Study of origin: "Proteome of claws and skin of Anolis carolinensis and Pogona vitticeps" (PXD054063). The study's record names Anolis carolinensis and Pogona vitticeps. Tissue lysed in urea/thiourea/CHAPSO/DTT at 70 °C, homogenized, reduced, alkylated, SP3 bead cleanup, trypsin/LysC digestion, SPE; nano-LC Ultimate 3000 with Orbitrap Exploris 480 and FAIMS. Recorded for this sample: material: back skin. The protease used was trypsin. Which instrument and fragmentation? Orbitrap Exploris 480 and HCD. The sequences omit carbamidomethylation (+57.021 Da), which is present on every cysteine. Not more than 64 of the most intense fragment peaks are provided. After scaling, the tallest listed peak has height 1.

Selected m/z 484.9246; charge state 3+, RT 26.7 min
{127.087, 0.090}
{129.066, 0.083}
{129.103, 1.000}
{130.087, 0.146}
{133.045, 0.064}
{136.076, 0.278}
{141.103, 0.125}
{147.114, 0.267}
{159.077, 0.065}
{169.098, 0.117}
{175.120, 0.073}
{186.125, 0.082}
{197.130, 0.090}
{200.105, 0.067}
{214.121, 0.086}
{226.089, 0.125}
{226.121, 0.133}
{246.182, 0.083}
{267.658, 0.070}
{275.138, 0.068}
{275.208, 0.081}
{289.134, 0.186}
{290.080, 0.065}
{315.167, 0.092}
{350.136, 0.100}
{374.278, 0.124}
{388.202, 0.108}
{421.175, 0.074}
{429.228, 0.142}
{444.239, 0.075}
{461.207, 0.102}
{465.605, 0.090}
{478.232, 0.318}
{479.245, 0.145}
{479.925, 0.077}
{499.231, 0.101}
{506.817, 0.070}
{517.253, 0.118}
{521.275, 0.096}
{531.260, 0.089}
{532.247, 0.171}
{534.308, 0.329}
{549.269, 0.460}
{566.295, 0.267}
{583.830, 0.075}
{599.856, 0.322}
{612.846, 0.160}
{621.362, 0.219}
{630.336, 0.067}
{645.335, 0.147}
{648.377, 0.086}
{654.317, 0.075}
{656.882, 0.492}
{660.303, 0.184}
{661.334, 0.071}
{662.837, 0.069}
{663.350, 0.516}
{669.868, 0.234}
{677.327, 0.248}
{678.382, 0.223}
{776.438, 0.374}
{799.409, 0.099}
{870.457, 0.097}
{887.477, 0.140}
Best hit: KGEYAQLECKVK
Reliability: 99%
Mods: only the fixed ones
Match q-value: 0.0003
Source protein: Titin (TTN, A0ABM5EUM0)
Position in protein: 5507-5518
Species: Pogona vitticeps
Peaks accounted for:
{127.087, 0.090} = ?
{129.066, 0.083} = ?
{129.103, 1.000} = y1-H2O
{130.087, 0.146} = y1-NH3
{133.045, 0.064} = C(cam) immonium
{136.076, 0.278} = Y immonium
{141.103, 0.125} = ?
{147.114, 0.267} = y1
{159.077, 0.065} = ?
{169.098, 0.117} = b2-NH3
{175.120, 0.073} = ?
{186.125, 0.082} = b2
{197.130, 0.090} = ?
{200.105, 0.067} = internal-AQ
{214.121, 0.086} = ?
{226.089, 0.125} = ?
{226.121, 0.133} = ?
{246.182, 0.083} = y2
{267.658, 0.070} = y4 2+
{275.138, 0.068} = b5 2+
{275.208, 0.081} = ?
{289.134, 0.186} = internal-CK
{290.080, 0.065} = internal-EC
{315.167, 0.092} = b3
{350.136, 0.100} = internal-GEY
{374.278, 0.124} = y3
{388.202, 0.108} = internal-CKV
{421.175, 0.074} = internal-GEYA
{429.228, 0.142} = ?
{444.239, 0.075} = y7-NH3 2+
{461.207, 0.102} = b4-NH3
{465.605, 0.090} = ?
{478.232, 0.318} = b4
{479.245, 0.145} = prec-NH3 3+
{479.925, 0.077} = ?
{499.231, 0.101} = ?
{506.817, 0.070} = ?
{517.253, 0.118} = ?
{521.275, 0.096} = a5
{531.260, 0.089} = b5-H2O
{532.247, 0.171} = b5-NH3
{534.308, 0.329} = y4
{549.269, 0.460} = b5
{566.295, 0.267} = ?
{583.830, 0.075} = ?
{599.856, 0.322} = ?
{612.846, 0.160} = ?
{621.362, 0.219} = ?
{630.336, 0.067} = ?
{645.335, 0.147} = y5-H2O
{648.377, 0.086} = ?
{654.317, 0.075} = y11-NH3 2+
{656.882, 0.492} = ?
{660.303, 0.184} = b6-NH3
{661.334, 0.071} = ?
{662.837, 0.069} = y11 2+
{663.350, 0.516} = y5
{669.868, 0.234} = ?
{677.327, 0.248} = b6
{678.382, 0.223} = ?
{776.438, 0.374} = y6
{799.409, 0.099} = ?
{870.457, 0.097} = ?
{887.477, 0.140} = y7-NH3